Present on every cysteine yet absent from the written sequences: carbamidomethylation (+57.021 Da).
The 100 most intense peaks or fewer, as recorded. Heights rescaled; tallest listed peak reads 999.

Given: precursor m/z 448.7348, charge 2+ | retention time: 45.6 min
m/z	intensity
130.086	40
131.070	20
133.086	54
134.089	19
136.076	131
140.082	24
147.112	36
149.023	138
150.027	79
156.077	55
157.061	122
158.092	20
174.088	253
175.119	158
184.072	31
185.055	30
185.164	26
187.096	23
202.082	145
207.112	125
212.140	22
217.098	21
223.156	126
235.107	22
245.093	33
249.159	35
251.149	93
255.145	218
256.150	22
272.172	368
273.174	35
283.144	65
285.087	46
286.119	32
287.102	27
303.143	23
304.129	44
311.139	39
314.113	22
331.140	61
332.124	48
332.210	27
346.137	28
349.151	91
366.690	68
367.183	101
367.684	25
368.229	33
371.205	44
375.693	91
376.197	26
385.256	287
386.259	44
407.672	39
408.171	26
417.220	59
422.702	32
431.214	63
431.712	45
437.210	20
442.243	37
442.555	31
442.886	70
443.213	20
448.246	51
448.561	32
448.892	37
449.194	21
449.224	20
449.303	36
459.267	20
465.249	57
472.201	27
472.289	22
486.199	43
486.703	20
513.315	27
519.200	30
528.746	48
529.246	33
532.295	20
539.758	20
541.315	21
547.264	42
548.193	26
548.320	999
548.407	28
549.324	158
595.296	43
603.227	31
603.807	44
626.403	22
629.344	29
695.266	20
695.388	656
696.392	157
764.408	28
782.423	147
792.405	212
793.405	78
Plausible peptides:
1. NSFYIPR, very high
PTMs: none; Elemental formula: C42H61N11O11; Explained intensity: 58%; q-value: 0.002; Observed mass: 895.455 Da; Cleavage: one end was not made by the enzyme; Order taken from the database: none
Identified fragments: {"175.12": "y1", "272.17": "y2", "385.26": "y3", "548.32": "y4", "695.39": "y5", "782.42": "y6", "202.08": "b2", "349.15": "b3", "158.09": "y1-NH3", "255.15": "y2-NH3", "368.23": "y3-NH3", "764.41": "y6-H2O", "184.07": "b2-H2O", "185.06": "b2-NH3", "331.14": "b3-H2O", "332.12": "b3-NH3", "174.09": "a2", "207.11": "internal SF-CO", "217.10": "internal SF-H2O", "235.11": "internal SF", "283.14": "internal FY-CO", "311.14": "internal FY", "136.08": "Y immonium", "256.15": "y2-NH3 isotope", "273.17": "y2 isotope", "386.26": "y3 isotope", "549.32": "y4 isotope", "696.39": "y5 isotope"}

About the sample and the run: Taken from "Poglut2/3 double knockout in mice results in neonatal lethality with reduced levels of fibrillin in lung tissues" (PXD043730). This one is from Mus musculus. Peptides were generated by digestion with trypsin. Acquisition details: instrument Q Exactive, fragmentation HCD.